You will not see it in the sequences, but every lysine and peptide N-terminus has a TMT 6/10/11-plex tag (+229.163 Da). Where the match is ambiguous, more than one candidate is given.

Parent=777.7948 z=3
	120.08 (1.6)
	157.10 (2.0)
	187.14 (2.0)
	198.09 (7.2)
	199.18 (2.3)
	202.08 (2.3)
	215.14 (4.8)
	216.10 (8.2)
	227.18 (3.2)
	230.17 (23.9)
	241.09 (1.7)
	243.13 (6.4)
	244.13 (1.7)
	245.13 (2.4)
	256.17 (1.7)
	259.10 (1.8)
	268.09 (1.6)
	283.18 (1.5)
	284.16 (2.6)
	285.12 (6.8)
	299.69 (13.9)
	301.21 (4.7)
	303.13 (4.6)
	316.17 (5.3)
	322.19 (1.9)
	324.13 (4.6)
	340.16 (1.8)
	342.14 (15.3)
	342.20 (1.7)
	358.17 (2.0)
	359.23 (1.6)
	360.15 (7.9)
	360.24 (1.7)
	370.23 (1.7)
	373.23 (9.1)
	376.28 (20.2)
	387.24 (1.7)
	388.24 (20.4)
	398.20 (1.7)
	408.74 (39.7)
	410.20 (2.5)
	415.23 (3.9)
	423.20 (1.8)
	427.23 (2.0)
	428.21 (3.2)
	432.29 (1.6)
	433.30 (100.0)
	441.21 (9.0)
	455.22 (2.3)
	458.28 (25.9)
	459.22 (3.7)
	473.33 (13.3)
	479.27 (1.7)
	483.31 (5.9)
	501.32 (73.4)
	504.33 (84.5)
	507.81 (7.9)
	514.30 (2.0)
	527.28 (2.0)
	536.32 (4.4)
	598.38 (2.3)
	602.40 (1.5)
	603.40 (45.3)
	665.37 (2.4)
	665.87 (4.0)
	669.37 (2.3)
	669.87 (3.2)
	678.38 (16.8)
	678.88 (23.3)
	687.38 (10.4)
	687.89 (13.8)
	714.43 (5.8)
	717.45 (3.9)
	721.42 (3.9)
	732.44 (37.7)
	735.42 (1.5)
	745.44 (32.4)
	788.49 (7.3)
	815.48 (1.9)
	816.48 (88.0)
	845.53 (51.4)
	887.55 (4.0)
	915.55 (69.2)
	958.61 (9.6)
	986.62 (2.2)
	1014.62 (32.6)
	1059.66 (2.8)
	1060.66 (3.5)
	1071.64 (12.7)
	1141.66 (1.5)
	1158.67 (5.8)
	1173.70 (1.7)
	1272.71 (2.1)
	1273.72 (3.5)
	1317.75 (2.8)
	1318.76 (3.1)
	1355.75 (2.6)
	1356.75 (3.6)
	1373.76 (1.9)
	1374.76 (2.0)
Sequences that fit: {"ASIPFAVVGSNTILEVAGK": 0.99}
PTMs: only the fixed ones | Share of listed intensity explained: 77% | Bonds covered: 18 of 18 | Precursor neutral mass: 2330.363 Da | Order not shown by the fragments: none
Annotated peaks:
120.08  immonium F
157.10  int VG
187.14  int TI-CO
198.09  int NT-H2O
199.18  int IL-CO
202.08  int SN
215.14  int TI
216.10  int NT
227.18  int IL
230.17  cleaved tag
241.09  int GSN-H2O
243.13  int LE
244.13  int VGS
245.13  int PF
256.17  int VVG
259.10  int GSN
285.12  int SNT-H2O
301.21  b1+
303.13  int SNT
316.17  int PFA
342.20  int LEV
358.17  int VGSN
360.15  int GSNT
360.24  a2+
370.23  b2-H2O+
376.28  y1+
388.24  b2+
415.23  int PFAV
433.30  y2+
473.33  a3+
483.31  b3-H2O+
501.32  b3+
504.33  y3+
514.30  int PFAVV
598.38  b4+
603.40  y4+
714.43  y5-H2O+
717.45  a5+
732.44  y5+
745.44  b5+
788.49  a6+
816.48  b6+
845.53  y6+
887.55  a7+
915.55  b7+
958.61  y7+
986.62  a8+
1014.62  b8+
1059.66  y8+
1060.66  y8+ isotope
1071.64  b9+
1158.67  b10+
1173.70  y9+
1272.71  b11+
1317.75  y11+
1318.76  y11+ isotope
1355.75  b12-H2O+
1356.75  b12-H2O+ isotope
1373.76  b12+
1374.76  b12+ isotope

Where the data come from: The origin of the sample is Drosophila melanogaster. The sample: run type: fraction series; strain: w1118; material: thorax (skeletal muscle), male; mixed conditions: age 1 week and 8 weeks; fraction: 10. The protein sample was treated with trypsin for digestion. Measured on Orbitrap Fusion (HCD).